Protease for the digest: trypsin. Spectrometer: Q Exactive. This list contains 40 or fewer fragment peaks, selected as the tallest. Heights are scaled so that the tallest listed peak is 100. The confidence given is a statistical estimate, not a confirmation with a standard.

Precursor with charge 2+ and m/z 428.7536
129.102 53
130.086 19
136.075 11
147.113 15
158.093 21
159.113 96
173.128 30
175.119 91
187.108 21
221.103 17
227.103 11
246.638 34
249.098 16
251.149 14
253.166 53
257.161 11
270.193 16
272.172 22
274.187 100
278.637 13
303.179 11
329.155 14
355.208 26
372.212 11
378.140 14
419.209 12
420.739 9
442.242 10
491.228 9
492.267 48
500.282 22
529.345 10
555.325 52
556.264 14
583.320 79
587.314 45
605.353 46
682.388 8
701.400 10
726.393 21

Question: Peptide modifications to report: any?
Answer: No, none.

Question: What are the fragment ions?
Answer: {"y(1)": 175.119, "y(2)": 274.187, "y(4)": 500.282, "y(5)": 587.314, "y(6)++": 372.212, "b(2)": 270.193, "b(5)": 583.320, "b(6)": 682.388, "y(1)-NH3": 158.093, "y(2)-NH3": 257.161, "y(6)-NH3": 726.393, "b(2)-NH3": 253.166, "a(5)": 555.325, "internal PE": 227.103}

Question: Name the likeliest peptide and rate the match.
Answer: IRSPEVR (0.99)

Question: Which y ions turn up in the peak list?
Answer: y1, y2, y4, y5 and y6.

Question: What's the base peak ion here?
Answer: Assignment for m/z 274.187: y(2), i.e. the last 2 residues (VR), charge 1+.

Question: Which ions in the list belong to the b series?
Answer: b2, b5 and b6.

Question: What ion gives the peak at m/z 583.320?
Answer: The peak at m/z 583.320 is assigned to b(5), which represents the first 5 residues (IRSPE), charge 1+.